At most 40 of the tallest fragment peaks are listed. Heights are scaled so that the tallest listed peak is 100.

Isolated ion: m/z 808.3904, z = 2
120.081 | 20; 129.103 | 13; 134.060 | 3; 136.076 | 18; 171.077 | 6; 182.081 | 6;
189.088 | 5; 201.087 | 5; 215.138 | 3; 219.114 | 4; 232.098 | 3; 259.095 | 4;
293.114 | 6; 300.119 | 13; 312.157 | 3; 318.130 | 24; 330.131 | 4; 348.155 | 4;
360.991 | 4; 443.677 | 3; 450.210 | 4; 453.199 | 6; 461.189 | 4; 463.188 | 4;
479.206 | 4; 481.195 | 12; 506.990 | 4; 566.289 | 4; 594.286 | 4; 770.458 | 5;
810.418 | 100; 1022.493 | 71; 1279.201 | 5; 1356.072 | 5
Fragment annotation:
120.08 → imm(F)
136.08 → imm(Y)
171.08 → b2-H2O
182.08 → y1
189.09 → b2
293.11 → EY internal
300.12 → b3-H2O
318.13 → b3
453.20 → a4
463.19 → b4-H2O
481.20 → b4
566.29 → a5
594.29 → b5
810.42 → y6
1022.49 → y8
Peptide call: STEYIPDPERVFY
Conf.: confident
PTMs: none | Elemental formula: C75H106N16O24 | Precursor mass error: +6.0 ppm | Matched intensity: 78% | From protein: Protein RRP5 homolog (PDCD11, Q14690) | Protein positions: 575-587 | Protein's organism: Homo sapiens | Measured neutral mass: 1614.766 Da | Residues whose order the peaks leave open: S1-T2, P6-D7, P8-F12

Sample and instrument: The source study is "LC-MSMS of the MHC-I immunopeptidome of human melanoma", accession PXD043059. The sample under study is from Homo sapiens. Sample conditions: extract: MHC class I immunoprecipitated peptides. A protease was not used on the sample before the peptides were measured. The instrument in this experiment was orbitrap.